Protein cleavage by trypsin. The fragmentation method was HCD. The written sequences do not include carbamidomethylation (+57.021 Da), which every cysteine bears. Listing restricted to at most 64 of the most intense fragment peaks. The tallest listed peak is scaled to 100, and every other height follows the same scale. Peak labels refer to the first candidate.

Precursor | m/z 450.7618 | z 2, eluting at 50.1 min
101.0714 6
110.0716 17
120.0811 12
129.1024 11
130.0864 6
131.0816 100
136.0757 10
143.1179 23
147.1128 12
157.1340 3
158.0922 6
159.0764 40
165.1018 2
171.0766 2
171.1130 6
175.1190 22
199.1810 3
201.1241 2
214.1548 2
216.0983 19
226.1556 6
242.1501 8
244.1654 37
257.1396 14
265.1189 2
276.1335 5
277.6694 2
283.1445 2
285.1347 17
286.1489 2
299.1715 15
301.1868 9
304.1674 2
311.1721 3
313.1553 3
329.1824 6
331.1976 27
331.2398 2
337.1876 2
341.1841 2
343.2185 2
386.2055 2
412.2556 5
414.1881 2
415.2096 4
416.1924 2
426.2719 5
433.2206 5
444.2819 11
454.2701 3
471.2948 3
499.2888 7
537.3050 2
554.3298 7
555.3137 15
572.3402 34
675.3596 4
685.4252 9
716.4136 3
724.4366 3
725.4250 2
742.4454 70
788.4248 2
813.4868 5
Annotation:
m/z 147.11: y1
m/z 244.17: y2
m/z 331.20: y3
m/z 444.28: y4
m/z 572.34: y5
m/z 685.43: y6
m/z 343.22: y6++
m/z 742.45: y7
m/z 813.49: y8
m/z 159.08: b2
m/z 216.10: b3
m/z 329.18: b4
m/z 129.10: y1-H2O
m/z 130.09: y1-NH3
m/z 226.16: y2-H2O
m/z 426.27: y4-H2O
m/z 554.33: y5-H2O
m/z 555.31: y5-NH3
m/z 277.67: y5-H2O++
m/z 724.44: y7-H2O
m/z 725.43: y7-NH3
m/z 311.17: b4-H2O
m/z 131.08: a2
m/z 301.19: a4
m/z 143.12: internal GI-CO
m/z 171.11: internal GI
m/z 201.12: internal LS
m/z 214.15: internal IQ-CO
m/z 242.15: internal IQ
m/z 299.17: internal GIQ
m/z 412.26: internal GIQL
m/z 101.07: imm Q
Sequence: SAGIQLSPK - 99%
Calculated mass: 899.5076 Da
Intensity explained: 75%
Cleavages seen: 8 of 8
Cleavage: one end was not made by the enzyme
Order taken from the database: none